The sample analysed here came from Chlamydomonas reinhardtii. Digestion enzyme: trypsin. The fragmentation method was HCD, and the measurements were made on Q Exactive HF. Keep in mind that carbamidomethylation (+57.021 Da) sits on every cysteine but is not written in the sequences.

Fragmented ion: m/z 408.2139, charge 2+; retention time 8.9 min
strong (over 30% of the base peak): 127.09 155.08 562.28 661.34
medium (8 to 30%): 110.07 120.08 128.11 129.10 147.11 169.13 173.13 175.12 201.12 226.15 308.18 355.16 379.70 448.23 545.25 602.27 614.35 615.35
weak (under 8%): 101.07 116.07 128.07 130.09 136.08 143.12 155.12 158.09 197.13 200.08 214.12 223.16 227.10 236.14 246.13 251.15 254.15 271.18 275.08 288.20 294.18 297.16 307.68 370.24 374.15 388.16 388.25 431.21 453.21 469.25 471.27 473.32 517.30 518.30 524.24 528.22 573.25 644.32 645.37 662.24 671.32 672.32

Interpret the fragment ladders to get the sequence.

Precursor neutral mass is 814.413 Da (m/z 408.2139, charge state 2+).

From the C-terminus, the y series, with water plus one proton (19.018) as its origin:
y1 175.12: +156.10 = R
y2 288.20: +113.08 = L/I
y3 448.23: +160.03 = C(+57.02)
y4 562.28: +114.05 = N
y5 661.34: +99.06 = V
From the last y ion up to MH+: 154.08 = perhaps G + P (order unknown)

b series, N-terminal end first, starting from the mass of a proton (1.007):
b2 155.08: +154.07 = perhaps G + P (order unknown)
b3 254.15: +99.07 = V
b5 528.22: +274.07 = perhaps C(+57.02) + N (order unknown)
Difference between MH+ less water and the last b ion: 269.19 = perhaps L/I + R (order unknown)

Combined: (154.07 Da)VNCLR. These steps give only the mass of each gap. Leu and Ile weigh the same, so both are written L.

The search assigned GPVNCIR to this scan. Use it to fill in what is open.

154.07 Da is GP, whose residues add up to 154.074.
Total: 814.412 Da calculated, 814.413 Da from the precursor.

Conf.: 99%
Peaks accounted for:
175.12 y1
288.20 y2
448.23 y3
562.28 y4
661.34 y5
379.70 y6++
155.08 b2
254.15 b3
528.22 b5
158.09 y1-NH3
271.18 y2-NH3
431.21 y3-NH3
545.25 y4-NH3
644.32 y5-NH3
236.14 b3-H2O
127.09 a2
226.15 a3
169.13 internal PV-CO
197.13 internal PV
214.12 internal VN
275.08 internal NC
374.15 internal VNC
388.16 internal NCI